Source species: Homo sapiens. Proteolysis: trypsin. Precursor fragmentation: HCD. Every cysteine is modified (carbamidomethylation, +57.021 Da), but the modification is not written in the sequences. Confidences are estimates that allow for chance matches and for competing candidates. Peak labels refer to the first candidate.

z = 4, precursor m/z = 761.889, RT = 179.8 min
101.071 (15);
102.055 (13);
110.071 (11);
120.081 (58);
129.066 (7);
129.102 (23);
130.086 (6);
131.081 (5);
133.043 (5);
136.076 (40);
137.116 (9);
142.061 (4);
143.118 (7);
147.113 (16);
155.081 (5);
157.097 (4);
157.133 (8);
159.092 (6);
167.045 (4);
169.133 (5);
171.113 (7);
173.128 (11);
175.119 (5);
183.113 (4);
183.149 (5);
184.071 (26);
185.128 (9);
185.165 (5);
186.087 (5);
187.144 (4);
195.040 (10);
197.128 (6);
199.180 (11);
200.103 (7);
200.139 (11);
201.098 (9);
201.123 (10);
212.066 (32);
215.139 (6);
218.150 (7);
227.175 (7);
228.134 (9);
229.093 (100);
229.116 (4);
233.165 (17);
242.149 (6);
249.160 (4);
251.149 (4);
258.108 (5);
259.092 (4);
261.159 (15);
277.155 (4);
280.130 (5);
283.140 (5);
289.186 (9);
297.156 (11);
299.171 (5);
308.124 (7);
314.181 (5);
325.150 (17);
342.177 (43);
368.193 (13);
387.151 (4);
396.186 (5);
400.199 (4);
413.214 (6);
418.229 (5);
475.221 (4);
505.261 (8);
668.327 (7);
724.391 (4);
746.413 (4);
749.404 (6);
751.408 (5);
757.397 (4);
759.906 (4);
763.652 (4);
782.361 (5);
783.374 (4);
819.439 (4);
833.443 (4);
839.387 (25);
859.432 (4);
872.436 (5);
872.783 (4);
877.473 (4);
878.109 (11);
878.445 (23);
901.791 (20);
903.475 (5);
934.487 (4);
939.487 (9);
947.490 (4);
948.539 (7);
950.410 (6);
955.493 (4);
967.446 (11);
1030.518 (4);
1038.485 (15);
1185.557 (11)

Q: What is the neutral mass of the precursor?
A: Result 3043.527 Da; calc: (m/z − 1.00728) × 4.

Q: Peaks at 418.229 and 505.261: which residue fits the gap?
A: The gap comes to 87.032. The residue that fits is serine (S), residue mass 87.032.

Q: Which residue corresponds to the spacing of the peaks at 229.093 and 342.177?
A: The step is 113.084; leucine or isoleucine (L/I) has residue mass 113.084 and matches it.

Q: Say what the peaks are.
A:
- 147.113: y1
- 218.150: y2
- 289.186: y3
- 418.229: y4
- 505.261: y5
- 668.327: y6
- 782.361: y7
- 839.387: y8
- 967.446: y9
- 1038.485: y10
- 1185.557: y11
- 878.109: y24^3
- 901.791: y25^3
- 939.487: y26^3
- 229.093: b2
- 342.177: b3
- 413.214: b4
- 129.102: y1-H2O
- 130.086: y1-NH3
- 200.139: y2-H2O
- 201.123: y2-NH3
- 475.221: y9-H2O^2
- 212.066: b2-NH3
- 325.150: b3-NH3
- 396.186: b4-NH3
- 201.098: a2
- 314.181: a3
- 129.066: internal-AG
- 157.133: internal-LA-CO
- 185.128: internal-LA
- 186.087: internal-NA
- 200.103: internal-AQ
- 228.134: internal-NL
- 233.165: internal-LF-CO
- 242.149: internal-LAG
- 258.108: internal-GAE
- 259.092: internal-EE
- 261.159: internal-LF
- 299.171: internal-NLA
- 387.151: internal-GAEE
- 101.071: immonium Q
- 102.055: immonium E
- 120.081: immonium F
- 136.076: immonium Y
- 878.445: y24^3 iso1

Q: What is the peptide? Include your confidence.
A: NNLAGAEELFARKFNALFAQGNYSEAAK
Match probability: 99%

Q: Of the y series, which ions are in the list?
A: y1, y2, y3, y4, y5, y6, y7, y8, y9, y10, y11, y24, y25 and y26.

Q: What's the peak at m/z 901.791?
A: m/z 901.791 represents y25^3, namely the last 25 residues (AGAEELFARKFNALFAQGNYSEAAK), charge 3+.

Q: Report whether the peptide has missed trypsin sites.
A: Missed after R12 and K13; count 2.